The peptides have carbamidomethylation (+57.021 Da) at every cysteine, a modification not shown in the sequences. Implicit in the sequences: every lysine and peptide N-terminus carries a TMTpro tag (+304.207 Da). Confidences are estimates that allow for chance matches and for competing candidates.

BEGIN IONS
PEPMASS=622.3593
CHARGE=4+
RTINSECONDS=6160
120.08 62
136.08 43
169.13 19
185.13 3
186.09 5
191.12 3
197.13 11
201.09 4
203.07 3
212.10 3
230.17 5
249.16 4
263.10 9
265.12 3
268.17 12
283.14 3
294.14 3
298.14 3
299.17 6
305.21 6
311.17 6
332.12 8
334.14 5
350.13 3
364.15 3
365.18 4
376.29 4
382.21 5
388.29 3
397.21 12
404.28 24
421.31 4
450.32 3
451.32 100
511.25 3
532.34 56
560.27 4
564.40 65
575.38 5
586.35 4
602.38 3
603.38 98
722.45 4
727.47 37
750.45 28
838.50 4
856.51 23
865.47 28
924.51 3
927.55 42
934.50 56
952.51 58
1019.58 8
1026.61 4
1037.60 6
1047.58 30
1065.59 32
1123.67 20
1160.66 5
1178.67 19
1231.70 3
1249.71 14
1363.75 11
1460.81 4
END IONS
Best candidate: VQAFDSLLANPVAEYLK (high)
Chemical formula: C103[13C]14H186N22[15N]4O32; Matched intensity: 95%; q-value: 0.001; Precursor neutral mass: 2485.408 Da
What each peak is: 451.32 y(1); 603.38 b(3); 564.40 y(2); 120.08 imm. F; 952.51 b(6); 934.50 b(6)-H2O; 532.34 b(2); 136.08 imm. Y; 927.55 y(5); 727.47 y(3); 1065.59 b(7); 1047.58 b(7)-H2O; 865.47 b(5); 750.45 b(4); 404.28 b(1); 856.51 y(4); 1123.67 y(7); 1178.67 b(8); 169.13 internal-PV-CO; 1249.71 b(9); 397.21 internal-PVAE; 268.17 internal-PVA; 1363.75 b(10); 197.13 internal-PV; 263.10 internal-FD; 332.12 internal-FDS-H2O; 305.21 tag ion; 311.17 internal-NPV; 1037.60 a(7); 299.17 internal-LAN; 382.21 internal-ANPV; 575.38 a(3); 334.14 internal-AFD; 186.09 internal-AN; 1160.66 b(8)-H2O; 201.09 internal-AE; 1026.61 y(6); 586.35 b(3)-NH3; 838.50 y(4)-H2O; 722.45 a(4); 376.29 a(1); 560.27 internal-PVAEY; 1460.81 b(11); 924.51 a(6); 203.07 internal-DS; 212.10 internal-NP; 1231.70 b(9)-H2O; 350.13 internal-FDS; 364.15 internal-AEY; 185.13 internal-LA; 283.14 internal-ANP

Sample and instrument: Taxon: Rattus norvegicus. Sample details: material: hippocampus; time: young adult (8 weeks old at start); tmt mix: ethanol gavage and water gavage rats; fraction: 12. Digestion: trypsin. Instrument = Q Exactive HF.